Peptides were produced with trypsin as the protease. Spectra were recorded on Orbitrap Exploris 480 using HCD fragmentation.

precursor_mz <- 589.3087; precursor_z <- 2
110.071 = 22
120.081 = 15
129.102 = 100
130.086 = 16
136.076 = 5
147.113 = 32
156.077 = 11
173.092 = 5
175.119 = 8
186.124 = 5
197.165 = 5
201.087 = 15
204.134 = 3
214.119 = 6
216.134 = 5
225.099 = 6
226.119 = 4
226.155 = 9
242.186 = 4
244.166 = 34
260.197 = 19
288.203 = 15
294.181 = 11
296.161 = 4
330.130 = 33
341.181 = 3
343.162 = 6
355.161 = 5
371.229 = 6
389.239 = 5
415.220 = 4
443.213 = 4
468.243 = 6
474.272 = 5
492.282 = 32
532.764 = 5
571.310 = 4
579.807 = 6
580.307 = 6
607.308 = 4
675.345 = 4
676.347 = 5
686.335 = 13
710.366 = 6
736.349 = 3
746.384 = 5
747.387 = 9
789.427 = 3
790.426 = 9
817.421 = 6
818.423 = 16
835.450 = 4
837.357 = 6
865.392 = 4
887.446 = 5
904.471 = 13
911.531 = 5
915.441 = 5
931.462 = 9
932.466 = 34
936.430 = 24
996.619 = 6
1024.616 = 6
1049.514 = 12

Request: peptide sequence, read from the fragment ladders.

The neutral mass of the precursor (m/z 589.3087, 2+) is 1176.603 Da.

y series, reading in from the C-terminus, initial value water plus a proton (19.018):
y1 147.113: +128.095 = K
y2 294.181: +147.068 = F
y4 492.282: +198.101 = possibly P + T
y5 607.308: +115.026 = D
y6 736.349: +129.041 = E
y7 865.392: +129.043 = E
y8 936.430: +71.038 = A
y9 1049.514: +113.084 = L/I
Between the last y ion and the whole peptide (MH+): 128.10 = K

b series read N-terminus first; origin at a proton (1.007):
b2 242.186: +241.179 = possibly K + L/I
b 571.310: +329.124 = an unread stretch
b 686.335: +115.025 = D

Reading, N- to C-terminus: KLAEED{198.101}FK (unresolved stretches are given as masses). Each L may be isoleucine.

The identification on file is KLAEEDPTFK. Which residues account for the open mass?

198.101 Da is PT, whose residues add up to 198.100.
Calculated mass 1176.603 Da; observed 1176.603 Da.

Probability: 0.99
Explained peaks: 120.08: immonium F, 129.10: y1-18, 130.09: y1-17, 147.11: y1, 242.19: b2, 294.18: y2, 330.13: int. AEE, 443.21: int. LAEE, 474.27: y4-18, 492.28: y4, 571.31: b5, 580.31: precursor-18^2, 607.31: y5, 686.34: b6, 736.35: y6, 865.39: y7, 936.43: y8, 1049.51: y9